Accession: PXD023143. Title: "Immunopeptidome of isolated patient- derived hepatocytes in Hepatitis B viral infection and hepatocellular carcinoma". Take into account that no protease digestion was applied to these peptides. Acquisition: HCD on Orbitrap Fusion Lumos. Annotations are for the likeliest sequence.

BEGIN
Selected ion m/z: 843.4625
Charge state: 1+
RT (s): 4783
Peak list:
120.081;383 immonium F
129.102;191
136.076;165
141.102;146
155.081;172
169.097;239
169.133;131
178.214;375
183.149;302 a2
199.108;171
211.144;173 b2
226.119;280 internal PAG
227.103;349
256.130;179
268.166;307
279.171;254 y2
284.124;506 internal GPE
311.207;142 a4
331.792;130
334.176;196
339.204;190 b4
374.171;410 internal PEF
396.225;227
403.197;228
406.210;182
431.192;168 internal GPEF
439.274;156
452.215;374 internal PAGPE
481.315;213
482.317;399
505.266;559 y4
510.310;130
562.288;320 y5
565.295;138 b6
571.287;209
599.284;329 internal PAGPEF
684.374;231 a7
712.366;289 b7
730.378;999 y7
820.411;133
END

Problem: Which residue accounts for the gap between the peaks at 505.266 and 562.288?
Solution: Between the peaks lies a gap of 57.022, matching glycine (G), for which the residue mass is 57.021.

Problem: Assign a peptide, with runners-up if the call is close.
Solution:
#1 LPAGPEFL - confident

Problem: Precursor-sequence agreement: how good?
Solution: Using the theoretical m/z of 843.4611, one obtains an error of +1.7 ppm.

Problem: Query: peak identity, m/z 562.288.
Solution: The peak at m/z 562.288 is y5: the last 5 residues (GPEFL), charge 1+.

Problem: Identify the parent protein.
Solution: Long-chain fatty acid transport protein 3 (SLC27A3, Q5K4L6), residues 174 to 181.